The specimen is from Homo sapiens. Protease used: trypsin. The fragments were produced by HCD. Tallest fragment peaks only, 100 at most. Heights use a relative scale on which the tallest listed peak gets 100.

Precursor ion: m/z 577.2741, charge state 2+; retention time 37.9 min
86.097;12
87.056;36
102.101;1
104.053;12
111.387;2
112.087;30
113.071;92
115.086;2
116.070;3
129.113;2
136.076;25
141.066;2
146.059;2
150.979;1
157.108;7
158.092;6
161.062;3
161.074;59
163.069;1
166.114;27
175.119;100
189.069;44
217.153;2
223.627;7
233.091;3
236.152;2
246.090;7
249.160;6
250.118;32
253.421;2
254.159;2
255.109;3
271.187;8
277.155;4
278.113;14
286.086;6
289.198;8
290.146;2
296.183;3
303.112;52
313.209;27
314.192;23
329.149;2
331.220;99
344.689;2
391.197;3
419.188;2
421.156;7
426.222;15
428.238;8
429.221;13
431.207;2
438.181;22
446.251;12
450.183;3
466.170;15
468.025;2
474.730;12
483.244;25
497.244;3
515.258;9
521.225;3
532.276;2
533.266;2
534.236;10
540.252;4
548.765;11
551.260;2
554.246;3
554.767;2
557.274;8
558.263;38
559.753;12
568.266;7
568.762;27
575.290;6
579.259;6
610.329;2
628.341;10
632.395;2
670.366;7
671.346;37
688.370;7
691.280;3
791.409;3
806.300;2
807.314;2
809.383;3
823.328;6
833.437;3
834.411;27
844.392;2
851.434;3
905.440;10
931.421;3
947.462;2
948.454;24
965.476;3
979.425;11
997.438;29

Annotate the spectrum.
immonium L/I (86.097) | immonium N (87.056) | immonium M (104.053) | immonium R-NH3 (112.087) | immonium R (129.113) | immonium Y (136.076) | y1-H2O (157.108) | y1-NH3 (158.092) | a2 (161.074) | y1 (175.119) | b2 (189.069) | MN internal (246.090) | YL-CO internal (249.160) | NY-CO internal (250.118) | YL internal (277.155) | NY internal (278.113) | b3-NH3 (286.086) | b3 (303.112) | y2-H2O (313.209) | y2-NH3 (314.192) | y2 (331.220) | y5 2+ (344.689) | NYL internal (391.197) | y6 2+ (426.222) | y3-H2O (428.238) | y3-NH3 (429.221) | a4 (438.181) | y3 (446.251) | b4 (466.170) | y7-NH3 2+ (474.730) | y7 2+ (483.244) | YLED internal (521.225) | y8-NH3 2+ (540.252) | y8 2+ (548.765) | a5 (551.260) | y4-H2O (557.274) | y4-NH3 (558.263) | p-H2O 2+ (568.266) | p-NH3 2+ (568.762) | y4 (575.290) | b5 (579.259) | y5-H2O (670.366) | y5-NH3 (671.346) | y5 (688.370) | b6-NH3 (691.280) | b7-NH3 (806.300) | b7 (823.328) | y6-H2O (833.437) | y6-NH3 (834.411) | y6 (851.434) | y7-H2O (947.462) | y7-NH3 (948.454) | y7 (965.476) | b8 (979.425)

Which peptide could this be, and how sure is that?
GMNYLEDRR (prob. 0.99)

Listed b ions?
b2, b3, b4, b5, b7 and b8.

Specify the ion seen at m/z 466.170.
The ion at m/z 466.170 is b4, corresponding to the first 4 residues (GMNY), charge 1+.

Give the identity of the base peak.
m/z 175.119: y1, the last residue (R), charge 1+.

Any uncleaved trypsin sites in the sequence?
Total missed: 1 (after R8).